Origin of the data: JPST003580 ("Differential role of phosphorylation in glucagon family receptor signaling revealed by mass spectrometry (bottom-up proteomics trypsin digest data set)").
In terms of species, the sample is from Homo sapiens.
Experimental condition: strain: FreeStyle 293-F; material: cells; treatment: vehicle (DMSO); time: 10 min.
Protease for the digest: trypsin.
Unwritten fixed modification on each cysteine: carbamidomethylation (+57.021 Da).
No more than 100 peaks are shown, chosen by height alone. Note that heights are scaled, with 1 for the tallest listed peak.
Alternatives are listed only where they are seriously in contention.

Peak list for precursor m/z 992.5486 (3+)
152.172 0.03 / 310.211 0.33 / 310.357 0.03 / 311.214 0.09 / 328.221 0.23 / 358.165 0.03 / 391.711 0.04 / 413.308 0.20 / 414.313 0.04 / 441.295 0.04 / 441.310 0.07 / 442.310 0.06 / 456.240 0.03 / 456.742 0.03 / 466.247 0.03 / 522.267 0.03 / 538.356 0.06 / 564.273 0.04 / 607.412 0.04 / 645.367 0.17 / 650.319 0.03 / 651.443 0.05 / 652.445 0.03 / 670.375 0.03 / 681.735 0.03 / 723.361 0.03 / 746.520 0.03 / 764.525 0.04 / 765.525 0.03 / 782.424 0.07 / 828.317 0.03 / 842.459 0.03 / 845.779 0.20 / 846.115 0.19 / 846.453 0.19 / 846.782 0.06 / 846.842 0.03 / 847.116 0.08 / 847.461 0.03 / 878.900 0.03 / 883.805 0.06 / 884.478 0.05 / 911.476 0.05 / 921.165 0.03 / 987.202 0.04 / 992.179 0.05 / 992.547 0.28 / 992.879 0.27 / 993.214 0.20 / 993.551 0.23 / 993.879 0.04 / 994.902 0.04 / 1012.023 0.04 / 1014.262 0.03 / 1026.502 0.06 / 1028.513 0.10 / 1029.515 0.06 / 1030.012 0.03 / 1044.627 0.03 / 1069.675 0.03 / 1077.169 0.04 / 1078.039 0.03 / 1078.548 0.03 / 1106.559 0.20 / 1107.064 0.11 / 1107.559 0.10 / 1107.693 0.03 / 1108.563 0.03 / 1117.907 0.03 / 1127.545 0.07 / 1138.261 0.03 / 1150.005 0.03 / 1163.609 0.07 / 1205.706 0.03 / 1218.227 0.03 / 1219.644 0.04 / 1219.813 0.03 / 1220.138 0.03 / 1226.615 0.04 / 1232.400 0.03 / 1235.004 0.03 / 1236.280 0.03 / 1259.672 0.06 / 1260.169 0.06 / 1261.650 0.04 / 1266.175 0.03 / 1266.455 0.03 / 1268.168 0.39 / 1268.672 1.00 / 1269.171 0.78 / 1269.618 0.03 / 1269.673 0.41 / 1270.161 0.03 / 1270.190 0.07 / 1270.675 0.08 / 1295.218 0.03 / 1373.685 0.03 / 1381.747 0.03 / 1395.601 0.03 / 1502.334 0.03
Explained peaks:
y(6): 645.37
y(7): 782.42
y(7)++: 391.71
y(8): 911.48
y(8)++: 456.24
y(9): 1026.50
y(10): 1127.55
y(10)++: 564.27
y(11): 1226.62
y(12): 1373.69
y(18)++: 1028.51
y(19)++: 1078.04
y(20)++: 1106.56
y(22)++: 1219.64
y(23)++: 1268.17
y(25)+++: 921.17
b(3): 328.22
b(4): 441.31
b(5): 538.36
b(6): 651.44
b(7): 764.53
y(23)-NH3++: 1259.67
b(3)-H2O: 310.21
b(7)-H2O: 746.52
a(4): 413.31
precursor+++: 992.55
b(3)-H2O isotope: 311.21
a(4) isotope: 414.31
y(8)++ isotope: 456.74
b(6) isotope: 652.45
b(7) isotope: 765.53
precursor+++ isotope: 992.88
precursor+++ 2nd isotope: 993.21
precursor+++ 3rd isotope: 993.55
y(19)++ isotope: 1078.55
y(20)++ isotope: 1107.06
y(20)++ 2nd isotope: 1107.56
y(22)++ isotope: 1220.14
y(23)-NH3++ isotope: 1260.17
y(23)++ isotope: 1268.67
y(23)++ 2nd isotope: 1269.17
y(23)++ 3rd isotope: 1269.67
Candidate peptides: {"LTLIPLLGVHEVVFAFVTDEHAQGTLR": "very high"}
Modifications: none; Elemental formula: C138H219N35O38; Monoisotopic mass: 2974.6280 Da; Mass error: -1.4 ppm; Intensity explained: 70%; Backbone bonds with an ion: 15 of 26; Species: Homo sapiens; Precursor neutral mass: 2974.624 Da; Specificity: one end was not made by the enzyme; Order not shown by the fragments: L1-T2, H10-A15, A22-R27